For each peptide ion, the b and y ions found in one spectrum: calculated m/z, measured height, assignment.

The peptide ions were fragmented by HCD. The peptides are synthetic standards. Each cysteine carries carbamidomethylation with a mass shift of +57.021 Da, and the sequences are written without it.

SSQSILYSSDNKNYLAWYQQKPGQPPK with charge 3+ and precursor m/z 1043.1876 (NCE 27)
147.113 2 y1
175.071 2 b2
244.166 12 y2
303.130 10 b3
341.218 100 y3
390.162 29 b4
503.246 17 b5
504.285 2 y9++
585.817 10 y10++
616.330 14 b6
623.351 55 y6
678.857 17 y11++
714.375 7 y12++
751.446 17 y7
770.917 2 y13++
779.393 7 b7
794.368 5 b14++
866.425 2 b8
879.505 12 y8
886.429 2 b16++
909.470 2 y15++
973.518 2 y16++
1007.563 17 y9
1030.539 14 y17++
1088.053 5 y18++
1131.569 19 y19++
1170.627 26 y10
1175.085 48 y20++
1256.616 67 y21++
1313.158 60 y22++
1356.706 19 y11
1369.700 7 y23++
1394.172 7 b24++
1413.216 12 y24++
1427.743 14 y12
1540.827 5 y13
1587.729 2 b14
1700.813 5 b15
1771.850 5 b16

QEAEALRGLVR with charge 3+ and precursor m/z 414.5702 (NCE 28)
175.119 8 y1
274.187 2 y2
300.701 6 y5++
357.243 14 y6++
392.761 67 y7++
444.293 6 y4
457.283 47 y8++
492.801 100 y9++
557.322 18 y10++

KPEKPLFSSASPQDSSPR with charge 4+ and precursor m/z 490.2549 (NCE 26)
175.119 2 y1
223.622 1 y4++
226.155 3 b2
272.172 9 y2
281.135 2 y5++
355.198 4 b3
359.204 15 y3
393.691 32 y7++
420.753 1 b7++
423.899 3 b12+++
446.236 47 y4
464.269 3 b8++
466.586 1 b13+++
504.928 2 b14+++
507.785 5 b9++
543.303 18 b10++
561.263 100 y5
586.819 96 b11++
635.346 6 b12++
689.321 14 y6
699.375 3 b13++
756.888 4 b14++
786.374 3 y7
840.498 2 b7
927.530 4 b8
1085.599 2 b10
1172.631 2 b11

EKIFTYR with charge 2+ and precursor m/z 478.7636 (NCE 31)
175.119 18 y1
258.145 8 b2
338.182 9 y2
371.229 12 b3
414.242 6 y6++
439.230 32 y3
586.298 100 y4
699.382 92 y5

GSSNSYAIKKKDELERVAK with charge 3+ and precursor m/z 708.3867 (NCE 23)
145.061 16 b2
147.113 22 y1
422.748 22 y7++
433.168 19 b5
544.309 22 y9++
582.822 47 b11++
602.362 12 y5
608.356 25 y10++
640.336 41 b12++
672.404 41 y11++
704.857 31 b13++
728.946 38 y12++
761.399 19 b14++
764.464 66 y13++
844.489 16 y7
845.996 81 y14++
889.512 100 y15++
946.534 53 y16++
959.516 22 y8
989.024 28 b18++
990.050 66 y17++

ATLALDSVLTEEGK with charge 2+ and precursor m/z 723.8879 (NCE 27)
147.113 4 y1
173.092 15 b2
204.134 13 y2
286.176 30 b3
333.177 11 y3
357.213 51 b4
462.219 12 y4
470.297 13 b5
545.785 3 y10++
563.267 32 y5
585.324 7 b6
637.846 11 y12++
672.356 5 b7
676.351 65 y6
771.425 6 b8
775.420 25 y7
862.452 58 y8
977.479 100 y9
1090.563 87 y10
1161.600 70 y11
1274.684 16 y12

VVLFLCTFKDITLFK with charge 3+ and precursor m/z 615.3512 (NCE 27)
147.113 3 y1
199.144 28 b2
294.181 4 y2
312.228 3 b3
407.265 1 y3
621.397 2 y5
636.836 5 y10++
693.378 15 y11++
736.424 2 y6
766.913 28 y12++
823.455 100 y13++
864.519 1 y7
872.989 11 y14++
1112.635 2 y9
1272.666 2 y10

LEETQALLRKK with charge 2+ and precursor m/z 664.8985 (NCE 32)
147.113 16 y1
243.134 100 b2
275.208 10 y2
372.177 26 b3
428.790 5 y7++
431.309 31 y3
473.224 11 b4
479.314 28 y8++
543.835 38 y9++
591.846 2 b10++
608.356 34 y10++
657.477 56 y5
672.320 8 b6
728.514 95 y6
856.573 64 y7
957.620 70 y8
1054.589 8 b9
1086.663 70 y9
1182.684 10 b10
1215.706 14 y10

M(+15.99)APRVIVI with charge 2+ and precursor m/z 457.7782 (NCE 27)
132.102 40 y1
219.080 17 b2
231.170 29 y2
236.620 3 b4++
286.155 31 b5++
342.697 28 b6++
392.231 6 b7++
472.234 4 b4
571.302 35 b5
599.424 1 y5
684.386 100 b6
696.477 65 y6
767.514 5 y7
783.455 63 b7

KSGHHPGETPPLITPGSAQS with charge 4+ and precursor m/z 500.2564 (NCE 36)
106.050 55 y1
216.134 2 b2
234.108 9 y2
274.140 2 b5++
305.146 3 y3
343.502 5 b10+++
351.178 2 b7++
375.853 3 b11+++
410.215 6 b4
415.699 6 b8++
449.199 2 y5
466.223 66 b9++
484.925 10 b14+++
514.749 33 b10++
536.283 2 b16+++
546.252 41 y6
547.274 28 b5
563.275 46 b11++
565.293 2 b17+++
619.817 100 b12++
644.326 2 b6
647.299 11 y7
676.359 33 b13++
701.348 8 b7
726.883 17 b14++
830.390 3 b8
847.436 1 b17++
931.438 8 b9
1028.491 1 b10
1238.628 3 b12

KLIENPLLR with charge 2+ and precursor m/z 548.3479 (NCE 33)
175.119 16 y1
242.186 16 b2
288.203 3 y2
355.270 12 b3
401.287 1 y3
484.313 4 b4
498.340 29 y4
598.356 3 b5
612.383 35 y5
741.425 52 y6
808.493 2 b7
854.509 100 y7
921.577 2 b8
967.594 54 y8

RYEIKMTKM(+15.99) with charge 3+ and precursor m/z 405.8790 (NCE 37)
166.053 20 y1
294.148 19 y2
320.172 23 b2
395.196 11 y3
411.221 3 b6++
449.214 100 b3
526.236 11 y4
562.298 17 b4
654.331 4 y5
690.393 13 b5
821.434 1 b6

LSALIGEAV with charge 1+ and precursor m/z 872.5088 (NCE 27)
189.123 3 y2
201.123 1 b2
272.160 25 b3
318.166 2 y3
375.187 4 y4
385.245 100 b4
488.271 29 y5
498.329 41 b5
555.350 11 b6
601.356 9 y6
672.393 5 y7
684.393 27 b7
755.430 27 b8

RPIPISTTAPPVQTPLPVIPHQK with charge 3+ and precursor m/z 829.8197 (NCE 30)
147.113 3 y1
254.161 2 b2
275.171 4 y2
367.245 6 b3
409.748 20 y7++
412.230 1 y3
469.277 5 b9++
509.283 54 y4
514.816 5 y9++
517.803 11 b10++
565.340 4 y10++
566.330 9 b11++
577.382 2 b5
615.864 7 b12++
622.367 7 y5
679.893 6 b13++
730.417 16 b14++
775.956 43 y14++
818.488 43 y7
866.509 9 b8
931.572 5 y8
937.547 100 b9
1028.625 60 y9
1034.599 1 b10
1129.673 16 y10
1230.720 23 b12
1257.731 5 y11
1358.779 7 b13
1453.853 4 y13
1459.827 9 b14
1550.905 1 y14